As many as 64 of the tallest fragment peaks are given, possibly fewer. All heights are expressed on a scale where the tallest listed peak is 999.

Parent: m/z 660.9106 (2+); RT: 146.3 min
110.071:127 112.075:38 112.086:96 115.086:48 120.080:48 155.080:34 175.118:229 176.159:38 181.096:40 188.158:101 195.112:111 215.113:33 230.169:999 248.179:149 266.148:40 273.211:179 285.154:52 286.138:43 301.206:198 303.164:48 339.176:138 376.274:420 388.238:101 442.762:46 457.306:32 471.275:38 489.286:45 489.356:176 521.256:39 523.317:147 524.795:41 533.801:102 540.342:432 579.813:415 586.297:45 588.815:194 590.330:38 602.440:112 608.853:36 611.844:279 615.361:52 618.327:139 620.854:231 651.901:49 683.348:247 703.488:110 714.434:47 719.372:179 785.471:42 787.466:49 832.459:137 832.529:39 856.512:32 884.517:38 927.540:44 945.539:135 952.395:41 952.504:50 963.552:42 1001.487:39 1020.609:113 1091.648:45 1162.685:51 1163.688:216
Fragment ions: y(1) at 376.27, y(2) at 489.36, y(3) at 602.44, y(4) at 703.49, y(5) at 832.53, y(7) at 1020.61, b(1) at 301.21, b(2) at 388.24, b(3) at 489.29, b(4) at 618.33, b(5) at 719.37, b(6) at 832.46, b(7) at 945.54, b(3)-H2O at 471.28, a(1) at 273.21, a(4) at 590.33, precursor-H2O^2 at 651.90, whole tag at 230.17
Top candidate: [+229.1629]-ASTETLLK[+229.1629]
Confidence: 0.99
Calculated monoisotopic mass: 1319.8066 Da | Mass error: +0.0 ppm | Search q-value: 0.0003 | Neutral mass: 1319.807 Da | Residues whose order the peaks leave open: none

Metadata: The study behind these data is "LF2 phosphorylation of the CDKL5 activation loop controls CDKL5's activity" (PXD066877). The sample originates from Chlamydomonas reinhardtii. Sample details: method: TMT 6-plex, Q Exactive Plus. The protein sample was treated with trypsin for digestion. Fragmentation: HCD.